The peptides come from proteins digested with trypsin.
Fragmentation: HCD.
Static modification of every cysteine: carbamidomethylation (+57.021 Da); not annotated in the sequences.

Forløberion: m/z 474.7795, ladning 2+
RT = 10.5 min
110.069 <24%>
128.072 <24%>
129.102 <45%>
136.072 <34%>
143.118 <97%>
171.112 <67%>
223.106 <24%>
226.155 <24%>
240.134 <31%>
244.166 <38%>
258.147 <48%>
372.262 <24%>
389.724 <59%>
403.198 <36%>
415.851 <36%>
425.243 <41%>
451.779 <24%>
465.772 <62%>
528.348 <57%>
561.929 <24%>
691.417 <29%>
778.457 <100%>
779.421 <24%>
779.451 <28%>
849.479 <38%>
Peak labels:
244.166  y2
372.262  y3
528.348  y5
691.417  y6
778.457  y7
389.724  y7^2+
849.479  y8
425.243  y8^2+
171.112  b2
258.147  b3
129.102  y1-H2O
226.155  y2-H2O
240.134  b3-H2O
403.198  b4-H2O
143.118  a2
465.772  prec-H2O^2+
Possible peptides:
#1 VASYGVKPK [confident, 99%]
Calculated monoisotopic mass: 947.5440 Da
Precursor neutral mass: 947.544 Da
Order taken from the database: G5-V6, P8-K9